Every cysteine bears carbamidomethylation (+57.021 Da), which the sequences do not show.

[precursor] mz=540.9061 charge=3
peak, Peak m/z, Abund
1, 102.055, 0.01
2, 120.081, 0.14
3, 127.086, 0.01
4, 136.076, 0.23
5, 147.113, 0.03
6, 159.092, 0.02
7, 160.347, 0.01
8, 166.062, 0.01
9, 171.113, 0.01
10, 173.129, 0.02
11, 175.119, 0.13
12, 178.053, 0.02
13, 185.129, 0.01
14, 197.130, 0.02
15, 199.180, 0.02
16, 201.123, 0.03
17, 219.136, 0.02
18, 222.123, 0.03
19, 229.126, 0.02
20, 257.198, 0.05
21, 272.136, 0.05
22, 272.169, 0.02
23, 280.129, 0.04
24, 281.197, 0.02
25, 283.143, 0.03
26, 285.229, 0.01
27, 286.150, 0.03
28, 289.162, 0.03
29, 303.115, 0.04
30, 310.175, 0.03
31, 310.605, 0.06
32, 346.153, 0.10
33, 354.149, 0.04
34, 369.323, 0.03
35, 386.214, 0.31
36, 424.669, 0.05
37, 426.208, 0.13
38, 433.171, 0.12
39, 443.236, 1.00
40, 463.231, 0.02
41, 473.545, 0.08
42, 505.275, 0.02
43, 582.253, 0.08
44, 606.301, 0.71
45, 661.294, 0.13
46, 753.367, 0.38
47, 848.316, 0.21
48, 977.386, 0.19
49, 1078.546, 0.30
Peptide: NGSSSGATSPM(+15.99)GGAGGGPR (fairly confident, 90%)
Formula: C61H101N23O27S | Theoretical neutral mass: 1619.6958 Da | Bond coverage: 6 of 18 | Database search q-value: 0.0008 | Species: Chlamydomonas reinhardtii | Residues whose order the peaks leave open: N1-S5, G6-G12, G13-A14
Peak labels:
y5	443.236
y4	386.214
y5-17	426.208
y1	175.119
b5	433.171
y7^2+	286.150
y5^2+	222.123
y2	272.169

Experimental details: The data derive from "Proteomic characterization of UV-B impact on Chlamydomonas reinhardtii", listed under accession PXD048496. Organism of origin: Chlamydomonas reinhardtii. Experimental condition: material: cells, membrane-enriched pellet; treatment: UV-B; time: 16 h; medium: High Salt Medium. Digestion protease: trypsin. MS instrument: Q Exactive HF.